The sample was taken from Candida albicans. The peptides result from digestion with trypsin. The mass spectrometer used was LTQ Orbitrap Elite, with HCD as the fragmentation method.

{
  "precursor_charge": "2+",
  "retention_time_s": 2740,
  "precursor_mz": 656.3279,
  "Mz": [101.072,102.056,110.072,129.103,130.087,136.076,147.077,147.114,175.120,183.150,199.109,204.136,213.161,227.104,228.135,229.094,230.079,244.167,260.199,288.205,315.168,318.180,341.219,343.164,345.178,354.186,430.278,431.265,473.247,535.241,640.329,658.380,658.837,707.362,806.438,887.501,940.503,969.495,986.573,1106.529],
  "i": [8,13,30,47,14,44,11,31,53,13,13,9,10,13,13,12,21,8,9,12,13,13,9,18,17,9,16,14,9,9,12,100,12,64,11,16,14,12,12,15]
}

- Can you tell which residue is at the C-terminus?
  Arginine, written R.

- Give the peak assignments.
  175.120 → y(1)
473.247 → y(4)
707.362 → y(6)
354.186 → y(6)^2+
806.438 → y(7)
969.495 → y(8)
230.079 → b(3)
343.164 → b(4)
345.178 → y(6)-H2O^2+
315.168 → a(4)
228.135 → int. GGL
110.072 → immonium H
136.076 → immonium Y

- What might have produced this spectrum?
  DGGLYVPHSPNR
ID confidence: confident, 99%
Other contenders: nothing close

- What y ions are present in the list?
  y1, y4, y6, y7 and y8.

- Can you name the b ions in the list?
  b3 and b4.

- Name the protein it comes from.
  Large ribosomal subunit protein uL18 (RPL5, Q5AGZ7), residues 168 to 179.

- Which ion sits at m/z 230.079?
  The identity of the m/z 230.079 peak is b(3): the first 3 residues (DGG), charge 1+.